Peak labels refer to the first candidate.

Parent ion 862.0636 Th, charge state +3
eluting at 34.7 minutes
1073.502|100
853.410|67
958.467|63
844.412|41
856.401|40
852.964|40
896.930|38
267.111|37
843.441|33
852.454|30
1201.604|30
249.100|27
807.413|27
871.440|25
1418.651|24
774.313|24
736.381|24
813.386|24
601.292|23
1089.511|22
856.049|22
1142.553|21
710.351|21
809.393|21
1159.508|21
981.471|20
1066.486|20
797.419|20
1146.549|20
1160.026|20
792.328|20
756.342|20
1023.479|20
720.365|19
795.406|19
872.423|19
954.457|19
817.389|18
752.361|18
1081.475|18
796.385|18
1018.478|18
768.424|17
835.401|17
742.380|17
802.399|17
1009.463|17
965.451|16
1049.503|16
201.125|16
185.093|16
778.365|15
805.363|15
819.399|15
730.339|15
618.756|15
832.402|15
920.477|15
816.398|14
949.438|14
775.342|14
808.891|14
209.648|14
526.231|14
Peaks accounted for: 742.380 -> y6 | 871.440 -> y7 | 958.467 -> y8 | 1073.502 -> y9 | 1201.604 -> y10 | 601.292 -> y10++ | 710.351 -> y12++ | 896.930 -> y15++ | 954.457 -> y16++ | 1066.486 -> y18++ | 1159.508 -> y19++ | 267.111 -> b2 | 618.756 -> b10++ | 756.342 -> b12++ | 853.410 -> y7-H2O | 249.100 -> b2-H2O | 856.049 -> p-H2O+++
Interpretation: EHWSHDPFEAFKDSEGYIYAR, 99%
Calculated monoisotopic mass: 2583.1455 Da; Intensity explained: 37%; Backbone bonds with an ion: 11 of 20; Source protein: Aminoacylase-1 (ACY1, Q03154); Protein positions: 89-109; Neutral mass: 2583.169 Da; Stretches of unproven order: E1-H2, S4-H5, P7-E9, G16-R21

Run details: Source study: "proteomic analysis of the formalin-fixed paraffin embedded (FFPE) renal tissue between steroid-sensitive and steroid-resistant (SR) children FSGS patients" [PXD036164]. Organism: Homo sapiens. Sample conditions: material: kidney biopsy, formalin-fixed paraffin-embedded; clinical group: focal segmental glomerulosclerosis (children). The digestion used trypsin. The instrument in this experiment was Q Exactive HF; ions were fragmented by HCD.